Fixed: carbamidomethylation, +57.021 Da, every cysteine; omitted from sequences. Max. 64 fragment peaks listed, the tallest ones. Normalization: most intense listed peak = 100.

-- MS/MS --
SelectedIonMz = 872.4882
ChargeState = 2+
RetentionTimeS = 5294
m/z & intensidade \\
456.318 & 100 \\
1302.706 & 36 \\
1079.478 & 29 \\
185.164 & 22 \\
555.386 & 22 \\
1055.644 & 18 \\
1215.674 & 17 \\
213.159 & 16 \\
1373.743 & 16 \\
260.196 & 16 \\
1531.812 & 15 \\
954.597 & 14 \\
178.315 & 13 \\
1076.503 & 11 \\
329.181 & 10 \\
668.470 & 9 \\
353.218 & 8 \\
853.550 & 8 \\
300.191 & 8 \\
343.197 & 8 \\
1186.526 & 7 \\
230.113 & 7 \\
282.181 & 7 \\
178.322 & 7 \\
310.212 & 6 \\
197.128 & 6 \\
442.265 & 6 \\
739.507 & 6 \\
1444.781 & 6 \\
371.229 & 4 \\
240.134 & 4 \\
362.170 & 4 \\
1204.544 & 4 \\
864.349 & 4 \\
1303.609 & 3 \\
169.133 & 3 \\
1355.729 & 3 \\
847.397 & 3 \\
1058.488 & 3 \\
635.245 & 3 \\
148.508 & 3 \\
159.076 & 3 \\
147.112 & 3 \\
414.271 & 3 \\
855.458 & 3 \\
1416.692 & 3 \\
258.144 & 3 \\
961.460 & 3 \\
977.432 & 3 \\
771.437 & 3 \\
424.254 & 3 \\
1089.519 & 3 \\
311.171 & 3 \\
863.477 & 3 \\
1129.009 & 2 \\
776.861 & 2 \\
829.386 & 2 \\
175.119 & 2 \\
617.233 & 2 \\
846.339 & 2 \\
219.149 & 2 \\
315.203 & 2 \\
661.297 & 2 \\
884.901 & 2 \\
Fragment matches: 147.112 -> y1+; 260.196 -> y2+; 456.318 -> y4+; 555.386 -> y5+; 668.470 -> y6+; 739.507 -> y7+; 853.550 -> y8+; 954.597 -> y9+; 1055.644 -> y10+; 1215.674 -> y11+; 1302.706 -> y12+; 1373.743 -> y13+; 1444.781 -> y14+; 1531.812 -> y15+; 213.159 -> b2+; 300.191 -> b3+; 371.229 -> b4+; 442.265 -> b5+; 1076.503 -> b11+; 1355.729 -> y13-H2O+; 282.181 -> b3-H2O+; 353.218 -> b4-H2O+; 424.254 -> b5-H2O+; 1058.488 -> b11-H2O+; 185.164 -> a2+; 414.271 -> a5+; 863.477 -> p-H2O++; 159.076 -> internal SA; 169.133 -> internal VP-CO; 197.128 -> internal VP; 230.113 -> internal SAA; 240.134 -> internal VSA-H2O; 258.144 -> internal VSA; 310.212 -> internal IVP; 329.181 -> internal VSAA
Suggested sequence: IVSAASCTTNAIVPVLK
Certainty: almost certain
Other candidates: -
Intensity explained: 77%; Backbone bonds with an ion: 14 of 16; Precursor neutral mass: 1742.962 Da

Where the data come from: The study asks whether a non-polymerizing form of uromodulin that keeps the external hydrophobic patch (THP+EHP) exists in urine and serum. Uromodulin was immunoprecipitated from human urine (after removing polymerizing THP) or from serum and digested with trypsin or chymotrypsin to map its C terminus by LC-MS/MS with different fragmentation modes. Sample conditions: organism: Homo sapiens; method: Orbitrap Fusion Lumos, trypsin digest, EThcD. Peptides were generated by digestion with trypsin. Tandem mass spectra were obtained by HCD.